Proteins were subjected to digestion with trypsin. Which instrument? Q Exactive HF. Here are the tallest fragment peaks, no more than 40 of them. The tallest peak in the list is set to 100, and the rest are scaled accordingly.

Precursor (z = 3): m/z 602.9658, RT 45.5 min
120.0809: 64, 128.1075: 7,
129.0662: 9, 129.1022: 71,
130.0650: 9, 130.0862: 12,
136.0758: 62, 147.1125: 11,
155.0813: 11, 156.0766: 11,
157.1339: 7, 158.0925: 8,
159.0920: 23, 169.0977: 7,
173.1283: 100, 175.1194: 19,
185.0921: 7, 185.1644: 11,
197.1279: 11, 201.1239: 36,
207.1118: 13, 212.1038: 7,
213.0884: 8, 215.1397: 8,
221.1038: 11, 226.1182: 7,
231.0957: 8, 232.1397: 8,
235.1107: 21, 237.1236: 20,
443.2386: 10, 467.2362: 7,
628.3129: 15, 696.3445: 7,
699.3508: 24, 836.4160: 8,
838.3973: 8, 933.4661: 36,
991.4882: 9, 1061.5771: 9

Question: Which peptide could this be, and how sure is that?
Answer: TVITESGWPHAGQPNGR
Reliability: confident, 99%

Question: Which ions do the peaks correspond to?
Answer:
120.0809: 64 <unassigned>, 128.1075: 7 <unassigned>,
129.0662: 9 <unassigned>, 129.1022: 71 <unassigned>,
130.0650: 9 <unassigned>, 130.0862: 12 <unassigned>,
136.0758: 62 <unassigned>, 147.1125: 11 <unassigned>,
155.0813: 11 <unassigned>, 156.0766: 11 <unassigned>,
157.1339: 7 <unassigned>, 158.0925: 8 <y1-NH3+>,
159.0920: 23 <Imm-W>, 169.0977: 7 <unassigned>,
173.1283: 100 <a2+>, 175.1194: 19 <y1+>,
185.0921: 7 <unassigned>, 185.1644: 11 <unassigned>,
197.1279: 11 <unassigned>, 201.1239: 36 <b2+>,
207.1118: 13 <unassigned>, 212.1038: 7 <unassigned>,
213.0884: 8 <unassigned>, 215.1397: 8 <unassigned>,
221.1038: 11 <unassigned>, 226.1182: 7 <unassigned>,
231.0957: 8 <unassigned>, 232.1397: 8 <y2+>,
235.1107: 21 <unassigned>, 237.1236: 20 <unassigned>,
443.2386: 10 <y4+>, 467.2362: 7 <y9++>,
628.3129: 15 <y6+>, 696.3445: 7 <unassigned>,
699.3508: 24 <y7+>, 836.4160: 8 <y8+>,
838.3973: 8 <unassigned>, 933.4661: 36 <y9+>,
991.4882: 9 <unassigned>, 1061.5771: 9 <unassigned>

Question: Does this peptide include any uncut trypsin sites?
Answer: Missed sites: 0.

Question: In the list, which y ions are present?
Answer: y1, y2, y4, y6, y7, y8 and y9.

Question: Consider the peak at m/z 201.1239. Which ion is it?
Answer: That's b2+ at m/z 201.1239, in other words the first 2 residues (TV), charge 1+.